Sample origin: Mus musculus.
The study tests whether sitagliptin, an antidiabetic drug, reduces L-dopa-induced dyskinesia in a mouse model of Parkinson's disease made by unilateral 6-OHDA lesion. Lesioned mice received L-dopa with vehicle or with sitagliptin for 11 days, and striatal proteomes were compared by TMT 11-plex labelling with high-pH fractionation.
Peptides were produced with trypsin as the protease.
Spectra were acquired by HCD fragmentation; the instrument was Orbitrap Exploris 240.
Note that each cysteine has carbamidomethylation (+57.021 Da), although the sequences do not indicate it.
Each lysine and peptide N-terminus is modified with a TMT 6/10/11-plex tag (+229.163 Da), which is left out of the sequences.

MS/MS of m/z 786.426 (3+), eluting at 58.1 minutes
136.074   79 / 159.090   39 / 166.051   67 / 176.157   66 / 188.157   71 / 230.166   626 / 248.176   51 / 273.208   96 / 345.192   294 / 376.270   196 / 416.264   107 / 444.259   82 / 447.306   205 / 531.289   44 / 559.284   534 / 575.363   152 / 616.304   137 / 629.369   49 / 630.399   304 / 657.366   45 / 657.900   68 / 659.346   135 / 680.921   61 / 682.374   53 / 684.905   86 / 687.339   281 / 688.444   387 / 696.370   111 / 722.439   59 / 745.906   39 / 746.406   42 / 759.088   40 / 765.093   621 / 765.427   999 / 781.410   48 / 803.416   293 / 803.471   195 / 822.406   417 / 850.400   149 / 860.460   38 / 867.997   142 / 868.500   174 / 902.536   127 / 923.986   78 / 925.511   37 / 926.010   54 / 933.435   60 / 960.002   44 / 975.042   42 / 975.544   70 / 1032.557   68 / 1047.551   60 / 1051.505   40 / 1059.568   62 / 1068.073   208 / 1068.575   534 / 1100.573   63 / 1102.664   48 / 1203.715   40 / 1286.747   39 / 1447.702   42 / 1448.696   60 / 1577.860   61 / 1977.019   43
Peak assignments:
y1: 376.270
y2: 447.306
y3: 575.363
y4: 688.444
y5: 803.471
y6: 902.536
y7 2+: 630.399
y8 2+: 680.921
b1: 345.192
b2: 444.259
b3: 559.284
b4: 616.304
b5: 687.339
b6: 850.400
b7-CH4SO: 933.435
a2: 416.264
a3: 531.289
a5: 659.346
a6: 822.406
parent-CH4SO 3+: 765.093
imm(Y): 136.074
tag ion: 230.166
parent-CH4SO 3+ M+1: 765.427
Ranking:
1. DVDGAYM[Oxidation]TKVDLQAK - firm, 99%
Explained intensity: 65%
Backbone bonds with an ion: 14 of 14
From protein: Keratin, type II cytoskeletal 1 (KRT1, P04264)
Location: 290-304
Organism: Homo sapiens
Precursor neutral mass: 2356.256 Da
Stretches of unproven order: none